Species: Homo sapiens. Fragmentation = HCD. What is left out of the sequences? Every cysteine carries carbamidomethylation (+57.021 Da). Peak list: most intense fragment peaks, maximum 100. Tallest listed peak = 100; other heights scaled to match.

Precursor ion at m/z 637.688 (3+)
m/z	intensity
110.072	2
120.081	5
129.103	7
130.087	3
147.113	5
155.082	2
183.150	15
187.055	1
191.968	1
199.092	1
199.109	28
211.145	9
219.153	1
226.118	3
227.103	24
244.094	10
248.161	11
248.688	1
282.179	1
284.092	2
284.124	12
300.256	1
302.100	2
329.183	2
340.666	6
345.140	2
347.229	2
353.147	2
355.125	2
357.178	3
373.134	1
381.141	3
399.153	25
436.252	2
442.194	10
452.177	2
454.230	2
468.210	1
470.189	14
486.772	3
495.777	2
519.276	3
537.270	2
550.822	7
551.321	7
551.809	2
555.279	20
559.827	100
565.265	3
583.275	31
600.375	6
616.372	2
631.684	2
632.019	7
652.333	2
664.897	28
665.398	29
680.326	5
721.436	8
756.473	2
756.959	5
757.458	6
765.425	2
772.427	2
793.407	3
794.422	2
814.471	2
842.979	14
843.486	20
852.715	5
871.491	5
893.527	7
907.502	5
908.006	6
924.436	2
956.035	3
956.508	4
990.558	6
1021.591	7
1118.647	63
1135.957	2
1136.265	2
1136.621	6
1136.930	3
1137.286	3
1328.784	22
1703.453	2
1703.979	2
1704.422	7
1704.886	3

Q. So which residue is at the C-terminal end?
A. Lysine, K.

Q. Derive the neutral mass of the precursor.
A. That works out to 1910.042 Da: (m/z − 1.00728) × 3.

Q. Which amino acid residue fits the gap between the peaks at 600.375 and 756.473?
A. Subtraction gives 156.098, which matches the residue mass of arginine (R) (156.101).

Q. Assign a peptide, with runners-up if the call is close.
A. PEGDALPIPGAHRPGVVTK
Match confidence: near certain
Competing matches: none

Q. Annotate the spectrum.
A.
559.827 → y11++
1118.647 → y11
583.275 → b6
665.398 → y13++ isotope
664.897 → y13++
199.109 → a2
399.153 → b4
227.103 → b2
1328.784 → y13
843.486 → y17++ isotope
555.279 → a6
183.150 → int(LP-CO)
470.189 → b5
842.979 → y17++
284.124 → b3
248.161 → y2
244.094 → int(GDA)
442.194 → a5
211.145 → int(LP)
721.436 → y14++
551.321 → y11-H2O++ isotope
550.822 → y11-H2O++
1021.591 → y10
129.103 → y1-H2O
632.019 → p-NH3+++
893.527 → y8
600.375 → y6
908.006 → y18++ isotope
757.458 → y15++ isotope
680.326 → b7
147.113 → y1
756.959 → y15++
907.502 → y18++
357.178 → int(GDAL)
130.087 → y1-NH3
565.265 → b6-H2O
381.141 → b4-H2O
956.035 → p++
226.118 → int(PGA)
519.276 → int(PGAHR)
793.407 → b8
616.372 → y12++
452.177 → b5-H2O
756.473 → y7
652.333 → a7
110.072 → imm. H
347.229 → y3
302.100 → int(EGD)
631.684 → p-H2O+++
814.471 → y16++
155.082 → int(PG)
373.134 → int(EGDA)

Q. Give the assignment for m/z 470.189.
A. m/z: 470.189 | Ion: b5 | Description: the first 5 residues (PEGDA), charge 1+

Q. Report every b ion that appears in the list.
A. b2, b3, b4, b5, b6, b7 and b8.

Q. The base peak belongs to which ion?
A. Ion y11++ is the peak at m/z 559.827: the last 11 residues (PGAHRPGVVTK), charge 2+.

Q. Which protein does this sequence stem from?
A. Cytosolic 10-formyltetrahydrofolate dehydrogenase (ALDH1L1, O75891), residues 256 to 274.